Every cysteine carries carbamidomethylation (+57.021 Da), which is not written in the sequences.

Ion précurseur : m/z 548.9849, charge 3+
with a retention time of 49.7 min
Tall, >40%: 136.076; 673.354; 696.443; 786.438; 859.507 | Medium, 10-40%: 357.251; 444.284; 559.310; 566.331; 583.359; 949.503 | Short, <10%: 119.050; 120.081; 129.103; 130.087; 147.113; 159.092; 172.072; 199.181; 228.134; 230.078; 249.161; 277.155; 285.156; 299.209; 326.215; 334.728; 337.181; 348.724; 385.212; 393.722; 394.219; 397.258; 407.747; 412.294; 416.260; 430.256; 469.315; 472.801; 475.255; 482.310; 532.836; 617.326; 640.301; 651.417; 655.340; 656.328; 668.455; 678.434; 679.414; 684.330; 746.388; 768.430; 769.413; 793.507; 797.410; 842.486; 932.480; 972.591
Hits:
1) KGLIGNLYLNDSPLK, probability 99%
Molecular formula: C75H125N19O22
Monoisotopic mass: 1643.9247 Da
Precursor mass error: +5.0 ppm
Taxon: Homo sapiens
Precursor neutral mass: 1643.933 Da
Peak assignments: Imm-Y (136.076), b7 (696.443), y7 (786.438), y6 (673.354), b8 (859.507), b6 (583.359), y8 (949.503), y5 (559.310), y4 (444.284), y3 (357.251), b6-NH3 (566.331), y7²⁺ (393.722), b7-NH3 (679.414), y6-NH3 (656.328), LY-CO internal (249.161), y7-NH3 (769.413), b9 (972.591), b8-NH3 (842.486), y1-H2O (129.103), y1 (147.113), b7²⁺ (348.724), y8²⁺ (475.255), b4 (412.294), b8²⁺ (430.256), LY internal (277.155), y11²⁺ (617.326), NL internal (228.134), b5 (469.315), IGN internal (285.156), y6-H2O (655.340), y6²⁺ (337.181), y1-NH3 (130.087), y8-NH3 (932.480), y7-H2O (768.430), ND internal (230.078), b3 (299.209), y7-NH3²⁺ (385.212), GN internal (172.072), b7-H2O (678.434)

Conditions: The sample material stems from Homo sapiens. Peptides were produced with trypsin as the protease. Precursor fragmentation: HCD.